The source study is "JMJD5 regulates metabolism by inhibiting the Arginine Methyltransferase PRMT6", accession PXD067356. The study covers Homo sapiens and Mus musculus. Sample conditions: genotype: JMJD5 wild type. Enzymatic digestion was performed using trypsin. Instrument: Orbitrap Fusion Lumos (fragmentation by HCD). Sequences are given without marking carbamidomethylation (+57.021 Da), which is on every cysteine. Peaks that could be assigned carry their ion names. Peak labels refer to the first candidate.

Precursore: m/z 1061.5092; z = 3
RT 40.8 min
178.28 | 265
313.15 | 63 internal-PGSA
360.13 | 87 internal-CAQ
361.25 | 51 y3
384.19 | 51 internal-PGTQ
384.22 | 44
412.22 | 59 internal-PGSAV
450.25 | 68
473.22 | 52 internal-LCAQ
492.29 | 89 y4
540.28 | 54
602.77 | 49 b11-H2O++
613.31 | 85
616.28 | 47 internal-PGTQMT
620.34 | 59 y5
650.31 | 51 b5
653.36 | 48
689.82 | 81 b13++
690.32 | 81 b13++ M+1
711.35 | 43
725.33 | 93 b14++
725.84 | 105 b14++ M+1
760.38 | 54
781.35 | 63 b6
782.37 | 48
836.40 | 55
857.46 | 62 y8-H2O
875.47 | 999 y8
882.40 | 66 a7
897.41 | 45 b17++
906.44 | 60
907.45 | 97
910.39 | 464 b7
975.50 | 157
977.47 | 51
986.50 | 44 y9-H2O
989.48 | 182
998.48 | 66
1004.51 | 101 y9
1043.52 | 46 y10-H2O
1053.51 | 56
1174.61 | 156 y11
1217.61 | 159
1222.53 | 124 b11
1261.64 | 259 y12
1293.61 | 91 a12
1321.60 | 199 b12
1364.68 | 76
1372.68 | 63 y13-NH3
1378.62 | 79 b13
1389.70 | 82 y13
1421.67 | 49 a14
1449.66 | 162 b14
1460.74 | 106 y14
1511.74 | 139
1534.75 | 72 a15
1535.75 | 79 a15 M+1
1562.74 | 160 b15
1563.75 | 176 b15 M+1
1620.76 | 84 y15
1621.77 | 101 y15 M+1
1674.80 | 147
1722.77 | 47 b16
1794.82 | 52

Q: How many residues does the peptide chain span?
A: 30 residues long.

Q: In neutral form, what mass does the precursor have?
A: 3181.506 Da [(m/z − 1.00728) × 3].

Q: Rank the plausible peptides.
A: YMRAQMEPGSAVGALCAQSIGEPGTQMTLK
Estimated confidence: very strong

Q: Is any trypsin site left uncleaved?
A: 1 missed, following R3.

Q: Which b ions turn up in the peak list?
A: b5, b6, b7, b11, b12, b13, b14, b15, b16 and b17.

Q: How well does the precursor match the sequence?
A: Expected m/z 1061.5082; deviation +0.9 ppm.